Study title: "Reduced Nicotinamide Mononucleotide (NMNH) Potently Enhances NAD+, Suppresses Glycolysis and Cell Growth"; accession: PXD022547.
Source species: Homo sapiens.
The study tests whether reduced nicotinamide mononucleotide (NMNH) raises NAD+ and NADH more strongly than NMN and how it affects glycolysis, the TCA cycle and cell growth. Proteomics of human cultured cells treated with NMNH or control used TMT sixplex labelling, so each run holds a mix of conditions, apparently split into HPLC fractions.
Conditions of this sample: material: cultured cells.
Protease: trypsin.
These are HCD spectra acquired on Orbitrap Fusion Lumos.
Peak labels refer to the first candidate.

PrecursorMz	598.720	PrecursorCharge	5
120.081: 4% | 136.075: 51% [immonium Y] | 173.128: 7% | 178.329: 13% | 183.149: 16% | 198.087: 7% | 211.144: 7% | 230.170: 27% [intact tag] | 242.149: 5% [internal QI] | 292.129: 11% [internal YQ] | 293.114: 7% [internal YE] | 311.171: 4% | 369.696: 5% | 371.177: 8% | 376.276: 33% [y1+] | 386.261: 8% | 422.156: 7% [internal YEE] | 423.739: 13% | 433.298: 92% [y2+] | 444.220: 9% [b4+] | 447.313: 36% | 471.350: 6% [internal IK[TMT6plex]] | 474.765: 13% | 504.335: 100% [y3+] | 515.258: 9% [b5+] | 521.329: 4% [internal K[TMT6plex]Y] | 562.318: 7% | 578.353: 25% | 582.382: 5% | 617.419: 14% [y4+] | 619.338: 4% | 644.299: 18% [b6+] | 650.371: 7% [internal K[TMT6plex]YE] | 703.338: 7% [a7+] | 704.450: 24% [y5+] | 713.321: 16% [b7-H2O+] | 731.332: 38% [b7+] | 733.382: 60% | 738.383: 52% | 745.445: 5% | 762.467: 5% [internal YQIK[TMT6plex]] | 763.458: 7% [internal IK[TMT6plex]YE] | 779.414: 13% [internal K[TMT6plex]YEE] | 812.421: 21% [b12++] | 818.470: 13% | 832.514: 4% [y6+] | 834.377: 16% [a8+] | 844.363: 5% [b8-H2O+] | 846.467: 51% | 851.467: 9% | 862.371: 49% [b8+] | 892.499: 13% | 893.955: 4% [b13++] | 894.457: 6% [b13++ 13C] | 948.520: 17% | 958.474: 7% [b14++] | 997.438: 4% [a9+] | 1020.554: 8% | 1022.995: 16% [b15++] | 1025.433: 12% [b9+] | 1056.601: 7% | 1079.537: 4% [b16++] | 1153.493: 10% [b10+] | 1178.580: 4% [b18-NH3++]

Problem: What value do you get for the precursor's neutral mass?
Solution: 2988.564 Da, calculated as (m/z − 1.00728) × 5.

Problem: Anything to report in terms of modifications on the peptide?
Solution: Affirmative: a TMT 6/10/11-plex tag on K12 and a TMT 6/10/11-plex tag on K22.

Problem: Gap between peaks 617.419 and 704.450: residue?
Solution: Taking the difference yields 87.031, in agreement with serine (S), residue mass 87.032.

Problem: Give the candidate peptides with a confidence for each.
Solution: SRAEAESMYQIK[TMT6plex]YEELQSLAGK[TMT6plex], 99%